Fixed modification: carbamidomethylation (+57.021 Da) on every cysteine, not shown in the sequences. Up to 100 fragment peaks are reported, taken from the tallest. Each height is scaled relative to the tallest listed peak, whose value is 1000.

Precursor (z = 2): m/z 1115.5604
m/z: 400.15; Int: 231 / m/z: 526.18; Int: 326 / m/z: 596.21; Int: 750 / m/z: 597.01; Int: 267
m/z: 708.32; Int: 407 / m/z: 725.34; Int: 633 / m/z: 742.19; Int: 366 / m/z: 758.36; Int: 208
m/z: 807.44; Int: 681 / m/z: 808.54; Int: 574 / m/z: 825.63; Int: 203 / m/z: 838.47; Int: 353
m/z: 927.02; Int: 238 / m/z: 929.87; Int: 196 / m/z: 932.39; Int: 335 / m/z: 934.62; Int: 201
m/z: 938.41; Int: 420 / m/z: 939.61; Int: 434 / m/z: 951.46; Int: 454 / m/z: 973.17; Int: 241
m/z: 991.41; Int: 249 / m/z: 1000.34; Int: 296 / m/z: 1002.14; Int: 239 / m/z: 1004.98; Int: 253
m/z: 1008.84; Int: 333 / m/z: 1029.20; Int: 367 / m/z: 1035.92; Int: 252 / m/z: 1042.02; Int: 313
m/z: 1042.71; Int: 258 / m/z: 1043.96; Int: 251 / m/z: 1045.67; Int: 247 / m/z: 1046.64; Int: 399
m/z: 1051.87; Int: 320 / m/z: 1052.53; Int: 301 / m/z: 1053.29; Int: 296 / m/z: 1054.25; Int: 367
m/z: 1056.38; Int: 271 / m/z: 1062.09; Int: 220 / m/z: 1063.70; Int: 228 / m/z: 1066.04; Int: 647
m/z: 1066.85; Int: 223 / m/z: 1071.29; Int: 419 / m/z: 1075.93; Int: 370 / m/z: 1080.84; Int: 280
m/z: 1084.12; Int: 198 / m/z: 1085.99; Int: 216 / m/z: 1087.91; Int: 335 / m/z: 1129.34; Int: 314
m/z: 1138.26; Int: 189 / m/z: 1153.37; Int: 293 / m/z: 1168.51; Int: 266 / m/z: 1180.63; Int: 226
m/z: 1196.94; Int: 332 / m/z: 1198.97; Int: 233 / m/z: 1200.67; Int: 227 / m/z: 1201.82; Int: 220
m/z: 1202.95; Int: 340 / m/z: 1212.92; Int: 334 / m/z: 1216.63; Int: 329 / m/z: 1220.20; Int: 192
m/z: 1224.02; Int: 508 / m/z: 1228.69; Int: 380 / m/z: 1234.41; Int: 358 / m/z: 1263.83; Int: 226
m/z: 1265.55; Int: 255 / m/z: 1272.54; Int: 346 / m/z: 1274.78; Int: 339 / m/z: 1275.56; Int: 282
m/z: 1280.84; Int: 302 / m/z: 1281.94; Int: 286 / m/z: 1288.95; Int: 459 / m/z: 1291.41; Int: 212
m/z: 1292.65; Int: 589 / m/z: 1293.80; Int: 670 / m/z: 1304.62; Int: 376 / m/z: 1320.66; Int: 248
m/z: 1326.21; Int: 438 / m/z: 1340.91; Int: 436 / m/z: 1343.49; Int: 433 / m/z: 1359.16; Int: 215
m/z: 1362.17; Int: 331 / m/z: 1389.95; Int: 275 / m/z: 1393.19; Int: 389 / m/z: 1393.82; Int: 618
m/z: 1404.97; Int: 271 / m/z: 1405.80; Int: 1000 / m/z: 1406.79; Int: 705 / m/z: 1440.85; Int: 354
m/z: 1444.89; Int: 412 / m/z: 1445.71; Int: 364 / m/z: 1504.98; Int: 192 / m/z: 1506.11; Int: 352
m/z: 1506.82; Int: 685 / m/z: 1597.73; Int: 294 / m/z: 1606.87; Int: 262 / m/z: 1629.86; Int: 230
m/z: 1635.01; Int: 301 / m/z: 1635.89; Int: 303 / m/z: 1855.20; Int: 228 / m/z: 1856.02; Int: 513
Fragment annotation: {"y5": 596.21, "y6": 725.34, "y7": 838.47, "y8": 951.46, "y11": 1292.65, "y12": 1405.80, "y13": 1504.98, "b5": 526.18, "b8": 825.63, "b9": 938.41, "b15": 1635.01, "b8-H2O": 807.44, "a15": 1606.87, "y5 M+1": 597.01, "y12 M+1": 1406.79, "b15 M+1": 1635.89}
Peptide: (fo)-VPEGDVTVILNNLLEGYDNK (confidence 70%) or VPEGDVT(fo)VILNNLLEGYDNK (confidence 10%)

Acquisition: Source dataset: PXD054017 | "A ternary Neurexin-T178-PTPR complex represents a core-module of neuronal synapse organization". The study's record names Mus musculus and Rattus norvegicus. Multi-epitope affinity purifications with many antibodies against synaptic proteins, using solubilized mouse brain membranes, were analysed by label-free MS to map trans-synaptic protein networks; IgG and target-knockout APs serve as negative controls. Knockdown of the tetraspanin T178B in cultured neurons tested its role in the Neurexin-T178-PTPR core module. Cleaved with trypsin. The fragmentation method was CID. Fragment m/z values are accurate only to about 0.5.